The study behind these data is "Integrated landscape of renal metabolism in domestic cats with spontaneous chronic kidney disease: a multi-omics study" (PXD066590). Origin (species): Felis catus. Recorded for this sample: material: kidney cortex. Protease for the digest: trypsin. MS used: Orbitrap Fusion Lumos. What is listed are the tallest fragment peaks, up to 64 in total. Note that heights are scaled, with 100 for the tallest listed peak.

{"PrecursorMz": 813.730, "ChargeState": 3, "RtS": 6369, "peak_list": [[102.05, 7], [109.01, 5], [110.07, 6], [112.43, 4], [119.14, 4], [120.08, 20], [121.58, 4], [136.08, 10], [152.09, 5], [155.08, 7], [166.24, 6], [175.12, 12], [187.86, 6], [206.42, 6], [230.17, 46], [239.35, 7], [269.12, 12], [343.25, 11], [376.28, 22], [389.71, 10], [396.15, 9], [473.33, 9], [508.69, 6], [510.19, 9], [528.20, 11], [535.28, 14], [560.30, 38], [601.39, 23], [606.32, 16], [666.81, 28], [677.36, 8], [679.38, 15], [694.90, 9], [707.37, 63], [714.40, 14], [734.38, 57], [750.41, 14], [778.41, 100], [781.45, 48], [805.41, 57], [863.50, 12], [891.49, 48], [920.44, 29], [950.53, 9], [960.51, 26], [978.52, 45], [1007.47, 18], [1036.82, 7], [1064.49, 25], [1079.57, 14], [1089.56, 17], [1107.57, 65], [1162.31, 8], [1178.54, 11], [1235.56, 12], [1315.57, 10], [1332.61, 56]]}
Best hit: [+229.1629]-IGC[+57.0215]FALSEPGNGSDAGAASTTAR
Conf.: 99%
Elemental formula: C98[13C]4H164N29[15N]O37S
Matched intensity: 79%
Bond coverage: 18 of 22
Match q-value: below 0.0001
Species: Felis catus
Residues whose order the peaks leave open: G2-C3, S19-A22
Fragment annotation: imm(E) 102.05; imm(F) 120.08; internal-PG 155.08; y1 175.12; tag ion 230.17; internal-PGN 269.12; b1 343.25; internal-PGNGSD 528.20; y5 535.28; b3 560.30; y6 606.32; y15(2+) 666.81; y7 677.36; a4 679.38; b4 707.37; y8 734.38; a5 750.41; b5 778.41; y9 805.41; a6 863.50; b6 891.49; y10 920.44; a7 950.53; b7-H2O 960.51; b7 978.52; y11 1007.47; y12 1064.49; a8 1079.57; b8-H2O 1089.56; b8 1107.57; y13 1178.54; y14 1235.56; y15 1332.61